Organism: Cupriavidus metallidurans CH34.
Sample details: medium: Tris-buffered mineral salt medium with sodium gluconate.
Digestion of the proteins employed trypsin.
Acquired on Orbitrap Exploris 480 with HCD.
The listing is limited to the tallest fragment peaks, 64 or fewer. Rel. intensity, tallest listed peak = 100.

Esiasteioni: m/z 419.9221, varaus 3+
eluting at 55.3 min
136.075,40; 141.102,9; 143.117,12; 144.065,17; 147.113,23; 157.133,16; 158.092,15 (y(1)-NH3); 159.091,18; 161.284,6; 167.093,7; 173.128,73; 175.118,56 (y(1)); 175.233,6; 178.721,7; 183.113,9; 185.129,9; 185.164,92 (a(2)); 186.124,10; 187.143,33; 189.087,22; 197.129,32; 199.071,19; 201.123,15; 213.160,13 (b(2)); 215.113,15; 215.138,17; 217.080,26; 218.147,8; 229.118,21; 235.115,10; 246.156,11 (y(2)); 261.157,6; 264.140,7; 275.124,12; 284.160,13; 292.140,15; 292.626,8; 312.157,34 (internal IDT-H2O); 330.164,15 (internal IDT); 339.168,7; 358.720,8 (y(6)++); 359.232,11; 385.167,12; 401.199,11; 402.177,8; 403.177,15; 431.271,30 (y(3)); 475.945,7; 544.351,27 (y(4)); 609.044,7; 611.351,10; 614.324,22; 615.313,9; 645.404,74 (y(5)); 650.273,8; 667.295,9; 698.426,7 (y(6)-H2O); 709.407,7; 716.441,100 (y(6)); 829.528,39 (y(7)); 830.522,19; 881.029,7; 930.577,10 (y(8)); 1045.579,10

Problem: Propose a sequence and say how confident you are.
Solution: VIDTLATLK[Carbamidomethyl]AR, fairly high, 90%